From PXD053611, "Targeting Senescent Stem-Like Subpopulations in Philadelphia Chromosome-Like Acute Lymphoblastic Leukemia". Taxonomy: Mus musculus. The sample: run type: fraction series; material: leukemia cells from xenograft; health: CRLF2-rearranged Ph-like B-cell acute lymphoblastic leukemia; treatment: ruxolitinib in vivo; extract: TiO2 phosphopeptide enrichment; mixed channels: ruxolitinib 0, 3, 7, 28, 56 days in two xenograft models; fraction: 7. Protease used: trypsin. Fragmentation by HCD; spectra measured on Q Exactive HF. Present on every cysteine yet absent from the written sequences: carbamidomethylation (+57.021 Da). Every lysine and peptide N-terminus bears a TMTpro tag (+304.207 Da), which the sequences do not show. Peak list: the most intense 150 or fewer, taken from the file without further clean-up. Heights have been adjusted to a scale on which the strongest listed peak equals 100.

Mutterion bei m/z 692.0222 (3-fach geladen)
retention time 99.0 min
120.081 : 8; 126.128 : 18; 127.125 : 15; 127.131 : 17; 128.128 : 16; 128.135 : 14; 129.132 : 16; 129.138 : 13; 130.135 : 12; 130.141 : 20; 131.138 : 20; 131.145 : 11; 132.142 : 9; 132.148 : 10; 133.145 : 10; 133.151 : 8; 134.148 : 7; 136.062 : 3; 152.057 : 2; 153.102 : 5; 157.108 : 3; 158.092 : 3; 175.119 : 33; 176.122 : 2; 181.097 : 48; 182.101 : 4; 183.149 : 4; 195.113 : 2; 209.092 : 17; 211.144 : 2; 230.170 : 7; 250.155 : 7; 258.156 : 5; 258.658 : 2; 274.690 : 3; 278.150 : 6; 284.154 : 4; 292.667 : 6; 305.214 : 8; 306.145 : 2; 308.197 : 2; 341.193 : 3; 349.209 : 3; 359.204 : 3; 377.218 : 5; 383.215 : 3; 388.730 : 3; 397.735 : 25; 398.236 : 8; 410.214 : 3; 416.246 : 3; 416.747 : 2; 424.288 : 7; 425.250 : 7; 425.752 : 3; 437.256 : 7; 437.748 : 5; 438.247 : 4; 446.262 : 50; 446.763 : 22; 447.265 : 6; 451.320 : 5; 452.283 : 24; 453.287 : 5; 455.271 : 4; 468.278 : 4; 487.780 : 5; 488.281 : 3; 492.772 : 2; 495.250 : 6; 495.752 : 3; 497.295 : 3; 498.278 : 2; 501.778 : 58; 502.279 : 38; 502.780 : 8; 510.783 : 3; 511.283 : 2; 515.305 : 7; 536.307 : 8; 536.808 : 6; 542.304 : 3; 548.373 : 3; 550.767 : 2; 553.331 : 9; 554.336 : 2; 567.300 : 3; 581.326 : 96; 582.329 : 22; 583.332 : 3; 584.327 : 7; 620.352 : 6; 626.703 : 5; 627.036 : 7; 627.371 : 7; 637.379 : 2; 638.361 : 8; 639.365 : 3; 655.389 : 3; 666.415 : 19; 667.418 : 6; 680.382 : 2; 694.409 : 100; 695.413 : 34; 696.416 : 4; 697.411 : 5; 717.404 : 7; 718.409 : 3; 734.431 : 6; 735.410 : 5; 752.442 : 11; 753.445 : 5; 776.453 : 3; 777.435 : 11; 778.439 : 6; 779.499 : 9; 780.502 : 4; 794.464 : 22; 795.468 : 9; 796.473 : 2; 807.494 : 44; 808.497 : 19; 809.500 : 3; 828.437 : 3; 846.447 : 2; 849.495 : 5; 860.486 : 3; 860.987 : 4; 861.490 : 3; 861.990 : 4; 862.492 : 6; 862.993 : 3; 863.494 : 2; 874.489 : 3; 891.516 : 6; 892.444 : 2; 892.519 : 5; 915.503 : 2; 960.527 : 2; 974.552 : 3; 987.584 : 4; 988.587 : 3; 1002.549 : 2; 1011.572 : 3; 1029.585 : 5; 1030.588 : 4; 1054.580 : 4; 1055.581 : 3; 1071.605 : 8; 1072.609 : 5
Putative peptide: FELLPT[+79.9663]PPLS[+79.9663]PSRR (prob. 99%)
Elemental formula: C82[13C]7H147N21[15N]2O29P2
Theoretical neutral mass: 2073.0386 Da
Backbone bonds with an ion: 8 of 13
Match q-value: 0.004
Precursor neutral mass: 2073.045 Da
Order not fixed by the main ion series: P5-T6, P8-S10, P11-R13
Assignments:
m/z 694.41: b3
m/z 581.33: b2
m/z 446.26: y8-H3PO4^2+
m/z 807.49: b4
m/z 695.41: b3 iso1
m/z 175.12: y1
m/z 397.74: y7-H3PO4^2+
m/z 452.28: b1
m/z 446.76: y8-H3PO4^2+ iso1
m/z 794.46: y7-H3PO4
m/z 582.33: b2 iso1
m/z 131.14: reporter ion
m/z 130.14: reporter ion
m/z 808.50: b4 iso1
m/z 666.42: a3
m/z 126.13: reporter ion
m/z 127.13: reporter ion
m/z 129.13: reporter ion
m/z 128.13: reporter ion
m/z 127.13: reporter ion
m/z 128.14: reporter ion
m/z 129.14: reporter ion
m/z 130.14: reporter ion
m/z 131.15: reporter ion
m/z 132.15: reporter ion
m/z 133.15: reporter ion
m/z 132.14: reporter ion
m/z 553.33: a2
m/z 795.47: y7-H3PO4 iso1
m/z 779.50: a4
m/z 133.15: reporter ion
m/z 398.24: y7-H3PO4^2+ iso1
m/z 120.08: immonium F
m/z 305.21: intact tag
m/z 424.29: a1
m/z 134.15: reporter ion
m/z 584.33: y5-H3PO4
m/z 515.31: y4
m/z 891.52: y8-H3PO4
m/z 447.27: y8-H3PO4^2+ iso2
m/z 292.67: y5-H3PO4^2+
m/z 495.25: y8^2+
m/z 667.42: a3 iso1
m/z 258.16: y4^2+
m/z 892.52: y8-H3PO4 iso1
m/z 453.29: b1 iso1
m/z 697.41: y6-H3PO4
m/z 696.42: b3 iso2
m/z 987.58: b6-H3PO4
m/z 183.15: internal LP-CO
m/z 780.50: a4 iso1
m/z 349.21: y6-H3PO4^2+
m/z 583.33: b2 iso2
m/z 497.30: y4-H2O
m/z 809.50: b4 iso2
m/z 988.59: b6-H3PO4 iso1
m/z 158.09: y1-NH3
m/z 341.19: internal PSR
m/z 157.11: y1-H2O
m/z 495.75: y8^2+ iso1
m/z 796.47: y7-H3PO4 iso2
m/z 308.20: internal PPL
m/z 211.14: internal LP
m/z 554.34: a2 iso1
m/z 176.12: y1 iso1
m/z 498.28: y4-NH3
m/z 258.66: y4^2+ iso1
m/z 195.11: internal PP
m/z 892.44: y7